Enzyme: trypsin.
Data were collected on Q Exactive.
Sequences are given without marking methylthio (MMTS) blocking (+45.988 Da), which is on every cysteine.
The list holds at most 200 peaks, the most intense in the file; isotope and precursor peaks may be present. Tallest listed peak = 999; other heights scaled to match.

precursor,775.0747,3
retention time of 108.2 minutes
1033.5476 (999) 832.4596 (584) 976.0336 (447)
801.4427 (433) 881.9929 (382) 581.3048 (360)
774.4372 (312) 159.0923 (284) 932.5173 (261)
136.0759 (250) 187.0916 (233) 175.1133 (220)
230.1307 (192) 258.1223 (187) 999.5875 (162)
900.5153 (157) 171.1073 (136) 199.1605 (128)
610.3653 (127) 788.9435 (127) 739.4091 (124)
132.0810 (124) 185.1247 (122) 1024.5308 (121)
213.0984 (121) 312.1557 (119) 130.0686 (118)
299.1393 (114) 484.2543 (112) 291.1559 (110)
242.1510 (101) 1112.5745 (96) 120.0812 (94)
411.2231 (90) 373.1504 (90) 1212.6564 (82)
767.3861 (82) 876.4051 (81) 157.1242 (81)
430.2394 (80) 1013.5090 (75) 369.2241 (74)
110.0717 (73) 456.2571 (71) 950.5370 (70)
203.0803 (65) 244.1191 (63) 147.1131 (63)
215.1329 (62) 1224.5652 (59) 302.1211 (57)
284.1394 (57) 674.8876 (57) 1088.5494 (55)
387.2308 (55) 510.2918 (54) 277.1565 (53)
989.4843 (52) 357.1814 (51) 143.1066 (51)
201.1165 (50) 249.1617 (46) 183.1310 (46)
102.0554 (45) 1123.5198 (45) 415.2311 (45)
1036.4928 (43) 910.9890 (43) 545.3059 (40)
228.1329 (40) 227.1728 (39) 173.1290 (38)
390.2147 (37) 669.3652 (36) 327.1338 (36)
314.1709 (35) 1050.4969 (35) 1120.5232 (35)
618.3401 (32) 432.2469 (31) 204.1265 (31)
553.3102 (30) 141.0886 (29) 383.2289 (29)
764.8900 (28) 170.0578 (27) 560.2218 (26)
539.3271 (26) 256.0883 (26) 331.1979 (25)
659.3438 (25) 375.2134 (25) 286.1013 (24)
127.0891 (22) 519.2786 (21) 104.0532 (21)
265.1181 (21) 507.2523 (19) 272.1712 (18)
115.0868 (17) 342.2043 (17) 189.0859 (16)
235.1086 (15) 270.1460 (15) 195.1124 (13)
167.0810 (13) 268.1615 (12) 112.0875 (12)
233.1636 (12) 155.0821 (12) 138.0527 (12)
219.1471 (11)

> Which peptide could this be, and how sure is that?
1. AWDSTVSVEEIRPHVTELVR	confident

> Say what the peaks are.
| m/z | ion |
|---|---|
| 950.5370 | y8 |
| 610.3653 | y10^2 |
| 674.8876 | y11^2 |
| 739.4091 | y12^2 |
| 788.9435 | y13^2 |
| 832.4596 | y14^2 |
| 881.9929 | y15^2 |
| 932.5173 | y16^2 |
| 976.0336 | y17^2 |
| 1033.5476 | y18^2 |
| 258.1223 | b2 |
| 373.1504 | b3 |
| 545.3059 | y9-NH3^2 |
| 230.1307 | a2 |
| 189.0859 | internal ST |
| 342.2043 | internal ELV |
| 102.0554 | E immonium |
| 110.0717 | H immonium |
| 112.0875 | R-NH3 immonium |
| 159.0923 | W immonium |